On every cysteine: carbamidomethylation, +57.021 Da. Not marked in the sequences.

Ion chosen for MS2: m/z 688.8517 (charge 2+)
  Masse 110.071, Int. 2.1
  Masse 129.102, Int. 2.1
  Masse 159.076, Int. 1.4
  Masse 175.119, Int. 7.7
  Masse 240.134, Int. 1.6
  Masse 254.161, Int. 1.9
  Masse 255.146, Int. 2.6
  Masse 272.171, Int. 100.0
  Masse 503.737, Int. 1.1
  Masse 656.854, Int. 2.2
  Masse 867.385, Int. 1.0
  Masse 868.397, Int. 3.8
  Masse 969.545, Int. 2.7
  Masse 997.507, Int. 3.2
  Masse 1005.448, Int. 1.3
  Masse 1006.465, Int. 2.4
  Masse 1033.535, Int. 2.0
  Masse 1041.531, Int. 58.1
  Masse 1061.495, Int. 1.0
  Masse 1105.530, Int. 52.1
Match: TGM(ox)TQTVVRDPR, 0.90
PTMs: oxidation on M3; Formula: C55H97N19O20S; Matched intensity: 90%; Cleavages seen: 3 of 11; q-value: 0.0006; Organism: Sordaria macrospora; Observed mass: 1375.689 Da; Order taken from the database: T1-G2, M3-D10
Peak annotations: 159.08 b2, 175.12 y1, 254.16 y2-H2O, 255.15 y2-NH3, 272.17 y2, 656.85 precursor-CH4SO 2+, 1041.53 b10-CH4SO, 1105.53 b10

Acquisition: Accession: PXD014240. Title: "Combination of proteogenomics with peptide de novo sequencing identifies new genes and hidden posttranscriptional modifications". In terms of species, the sample is from Sordaria macrospora. Sample details: strain: R19027 (wild type); genotype: wild type; genome: PRJNA391581; material: mycelium; time: 7 days; medium: BMM liquid medium; method: trypsin digestion, pH 8. Digest: trypsin.